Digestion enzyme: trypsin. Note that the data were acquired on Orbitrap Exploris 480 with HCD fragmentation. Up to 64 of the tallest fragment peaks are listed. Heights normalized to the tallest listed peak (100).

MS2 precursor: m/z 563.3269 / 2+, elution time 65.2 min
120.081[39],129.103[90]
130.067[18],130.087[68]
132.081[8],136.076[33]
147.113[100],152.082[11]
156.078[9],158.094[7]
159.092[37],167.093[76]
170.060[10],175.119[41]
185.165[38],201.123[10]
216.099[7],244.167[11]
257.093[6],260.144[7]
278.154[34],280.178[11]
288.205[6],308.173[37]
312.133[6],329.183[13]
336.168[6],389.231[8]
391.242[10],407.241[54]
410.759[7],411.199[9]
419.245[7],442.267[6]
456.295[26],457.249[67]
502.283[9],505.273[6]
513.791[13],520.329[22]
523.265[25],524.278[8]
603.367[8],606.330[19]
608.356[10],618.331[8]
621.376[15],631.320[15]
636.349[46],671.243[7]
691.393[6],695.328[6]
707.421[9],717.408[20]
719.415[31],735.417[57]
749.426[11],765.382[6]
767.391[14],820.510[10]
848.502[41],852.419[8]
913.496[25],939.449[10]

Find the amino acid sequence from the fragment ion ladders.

Since the precursor at m/z 563.3269 has charge 2+, its neutral mass is 1124.639 Da.

Starting from water plus a proton (19.018), the y series reads from the C-terminus:
y1 147.113: +128.095 = K
y2 278.154: +131.041 = M
y3 391.242: +113.088 = L/I
y5 606.330: +215.088 = a gap, perhaps N + T, or Q + S
y6 719.415: +113.085 = L/I
y7 913.496: +194.081 = H(+57.02)
Intact peptide (MH+) less the final y ion: 212.15 = a gap, perhaps L/I + V

b ladder as read from the N-terminus, with a proton (1.007) as the base:
b? 407.241: +406.234 = residues not identified by this step
b? 520.329: +113.088 = L/I
b? 621.376: +101.047 = T
b? 735.417: +114.041 = N
b? 848.502: +113.085 = L/I
Spacing between the final b ion and MH+ minus water: 259.13 = a gap, perhaps K + M

Combined: <gap 212.15>H[Carbamidomethyl]LTNLMK. These steps give only the mass of each gap. L stands for leucine or isoleucine, which have the same mass.

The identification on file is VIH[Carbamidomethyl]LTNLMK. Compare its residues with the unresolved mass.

Gap 212.15 -> VI (212.152)
Its calculated mass is 1124.638 Da, and the precursor gives 1124.639.

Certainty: 90%
Annotated peaks: {"147.11": "y1", "129.10": "y1-H2O", "130.09": "y1-NH3", "457.25": "y7++", "735.42": "b6", "407.24": "b3", "848.50": "b7", "185.17": "a2", "308.17": "internal IH[Carbamidomethyl]", "278.15": "y2", "719.42": "y6", "523.27": "internal H[Carbamidomethyl]LTN", "913.50": "y7", "520.33": "b4", "717.41": "b6-H2O", "606.33": "y5", "621.38": "b5", "513.79": "y8++", "329.18": "internal LTN", "280.18": "internal IH[Carbamidomethyl]-CO", "391.24": "y3", "820.51": "a7", "707.42": "a6", "603.37": "b5-H2O", "389.23": "b3-H2O", "216.10": "internal TN", "260.14": "y2-H2O", "442.27": "internal LTNL"}